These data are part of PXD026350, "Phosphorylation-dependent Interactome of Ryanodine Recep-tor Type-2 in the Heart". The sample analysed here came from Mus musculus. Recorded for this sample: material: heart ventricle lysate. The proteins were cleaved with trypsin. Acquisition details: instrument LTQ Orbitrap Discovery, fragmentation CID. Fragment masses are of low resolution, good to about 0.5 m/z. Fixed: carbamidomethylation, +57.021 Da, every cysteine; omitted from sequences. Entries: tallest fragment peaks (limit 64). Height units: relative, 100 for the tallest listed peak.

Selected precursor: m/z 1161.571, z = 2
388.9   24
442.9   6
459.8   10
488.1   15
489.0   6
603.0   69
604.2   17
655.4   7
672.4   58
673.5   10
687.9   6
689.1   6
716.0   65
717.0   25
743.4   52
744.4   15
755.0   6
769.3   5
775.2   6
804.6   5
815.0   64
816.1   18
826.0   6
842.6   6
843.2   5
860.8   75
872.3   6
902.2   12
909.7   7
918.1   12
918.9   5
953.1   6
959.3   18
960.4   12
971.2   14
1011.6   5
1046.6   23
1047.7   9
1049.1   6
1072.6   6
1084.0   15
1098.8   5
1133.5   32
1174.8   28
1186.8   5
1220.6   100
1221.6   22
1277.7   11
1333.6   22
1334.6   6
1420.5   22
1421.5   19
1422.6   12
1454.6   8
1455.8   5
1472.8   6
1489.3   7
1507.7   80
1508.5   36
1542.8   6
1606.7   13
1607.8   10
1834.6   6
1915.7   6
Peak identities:
b_3: 388.9
b_4 or y_4: 488.1
b_5: 603.0
b_5 isotope: 604.2
y_6-NH3: 655.4
y_6: 672.4
y_6 isotope: 673.5
b_6: 716.0
b_6 isotope: 717.0
y_7: 743.4
y_7 isotope: 744.4
b_7: 815.0
b_7 isotope: 816.1
y_17^2: 860.8
y_8: 872.3
b_8: 902.2
y_18^2: 918.1
y_9: 959.3
y_9 isotope: 960.4
b_9-H2O: 971.2
y_10: 1046.6
y_10 isotope: 1047.7
y_20^2: 1049.1
y_11: 1133.5
y_12: 1220.6
y_12 isotope: 1221.6
y_13: 1333.6
y_13 isotope: 1334.6
y_14: 1420.5
y_14 isotope: 1421.5
y_15: 1507.7
y_16: 1606.7
y_16 isotope: 1607.8
b_18: 1834.6
y_19-H2O: 1915.7
Call: [-17.0265]-QNYVDLVSSLSSSSEAPSQGKR
Probability: 99%
Modified residues: cyclisation to pyroglutamate on the N-terminus
Calculated monoisotopic mass: 2321.1135 Da
Explained intensity: 80%
Species: Mus musculus
Residues whose order the peaks leave open: Q1-N2, P17-S18, Q19-R22